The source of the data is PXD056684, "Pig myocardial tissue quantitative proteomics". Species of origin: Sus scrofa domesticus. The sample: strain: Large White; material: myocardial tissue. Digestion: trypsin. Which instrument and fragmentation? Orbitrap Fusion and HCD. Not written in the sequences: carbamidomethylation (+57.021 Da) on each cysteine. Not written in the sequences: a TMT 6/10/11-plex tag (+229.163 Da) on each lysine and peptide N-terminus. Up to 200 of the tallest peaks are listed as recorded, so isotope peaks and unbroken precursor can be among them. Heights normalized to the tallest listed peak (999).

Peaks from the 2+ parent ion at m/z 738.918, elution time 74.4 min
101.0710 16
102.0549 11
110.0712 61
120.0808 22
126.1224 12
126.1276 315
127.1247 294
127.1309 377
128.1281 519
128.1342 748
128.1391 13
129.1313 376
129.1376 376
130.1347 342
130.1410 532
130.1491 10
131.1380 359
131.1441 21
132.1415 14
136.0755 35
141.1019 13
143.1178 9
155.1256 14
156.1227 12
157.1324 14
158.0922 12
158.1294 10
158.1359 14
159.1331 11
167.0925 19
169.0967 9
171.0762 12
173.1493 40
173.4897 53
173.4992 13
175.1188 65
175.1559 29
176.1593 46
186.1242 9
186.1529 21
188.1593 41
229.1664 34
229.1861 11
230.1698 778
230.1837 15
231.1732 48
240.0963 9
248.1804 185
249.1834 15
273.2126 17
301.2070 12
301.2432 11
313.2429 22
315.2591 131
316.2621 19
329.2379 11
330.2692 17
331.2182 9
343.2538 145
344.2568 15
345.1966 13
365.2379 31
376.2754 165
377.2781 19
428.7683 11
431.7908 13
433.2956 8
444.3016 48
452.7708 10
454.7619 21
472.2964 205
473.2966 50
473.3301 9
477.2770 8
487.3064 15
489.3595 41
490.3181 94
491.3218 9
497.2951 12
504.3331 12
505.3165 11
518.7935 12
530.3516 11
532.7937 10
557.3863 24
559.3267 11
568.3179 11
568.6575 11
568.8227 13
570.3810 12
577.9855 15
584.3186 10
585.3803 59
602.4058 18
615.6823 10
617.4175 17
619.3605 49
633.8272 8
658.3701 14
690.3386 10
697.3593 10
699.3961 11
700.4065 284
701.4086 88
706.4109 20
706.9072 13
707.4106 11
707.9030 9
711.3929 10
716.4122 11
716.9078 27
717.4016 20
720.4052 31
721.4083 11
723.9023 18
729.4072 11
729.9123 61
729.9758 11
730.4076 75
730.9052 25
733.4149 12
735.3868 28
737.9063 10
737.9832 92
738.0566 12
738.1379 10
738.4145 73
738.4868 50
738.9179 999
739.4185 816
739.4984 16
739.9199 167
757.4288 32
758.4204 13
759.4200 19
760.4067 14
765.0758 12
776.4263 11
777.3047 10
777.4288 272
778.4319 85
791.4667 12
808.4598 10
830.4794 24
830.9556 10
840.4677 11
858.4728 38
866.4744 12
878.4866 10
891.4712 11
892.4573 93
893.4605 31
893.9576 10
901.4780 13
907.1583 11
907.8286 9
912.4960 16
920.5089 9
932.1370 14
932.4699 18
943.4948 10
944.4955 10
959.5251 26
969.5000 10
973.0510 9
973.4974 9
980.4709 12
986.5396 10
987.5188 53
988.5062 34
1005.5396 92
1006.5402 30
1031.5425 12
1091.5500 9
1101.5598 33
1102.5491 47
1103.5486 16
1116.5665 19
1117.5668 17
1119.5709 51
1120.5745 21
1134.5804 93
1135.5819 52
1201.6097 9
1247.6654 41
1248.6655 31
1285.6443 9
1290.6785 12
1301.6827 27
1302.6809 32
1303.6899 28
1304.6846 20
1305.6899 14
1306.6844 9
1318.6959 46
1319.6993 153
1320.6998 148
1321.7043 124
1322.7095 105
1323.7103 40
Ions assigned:
immonium E	102.0549
reporter	126.1224
reporter	126.1276
reporter	127.1247
reporter	127.1309
reporter	128.1281
reporter	128.1342
reporter	128.1391
reporter	129.1313
reporter	129.1376
reporter	130.1347
reporter	130.1410
reporter	131.1380
reporter	131.1441
reporter isotope	132.1415
cleaved tag	230.1698
cleaved tag isotope	231.1732
a1	315.2591
a1 isotope	316.2621
b1	343.2538
b1 isotope	344.2568
y1	376.2754
y1 isotope	377.2781
a2	444.3016
b2	472.2964
b2 isotope	473.2966
y2	490.3181
y2 isotope	491.3218
a3	557.3863
b3	585.3803
y3	619.3605
b4	700.4065
b4 isotope	701.4086
y4	720.4052
y4 isotope	721.4083
precursor-18^2	729.9123
precursor-17^2	730.4076
precursor-17^2 isotope	730.9052
precursor^2	738.9179
precursor^2 isotope	739.4185
precursor^2 2nd isotope	739.9199
b5	757.4288
y5-18	759.4200
y5-17	760.4067
y5	777.4288
y5 isotope	778.4319
a6	830.4794
b6-18	840.4677
b6	858.4728
y6	892.4573
y6 isotope	893.4605
a7	959.5251
b7-18	969.5000
b7	987.5188
y7-17	988.5062
y7	1005.5396
y7 isotope	1006.5402
b8	1101.5598
y8-18	1116.5665
y8-18 isotope	1117.5668
y8	1134.5804
y8 isotope	1135.5819
Candidate: IELDGTENK
Posterior probability: 99%
Calculated monoisotopic mass: 1475.8237 Da
Measured neutral mass: 1475.821 Da
Order not fixed by the main ion series: none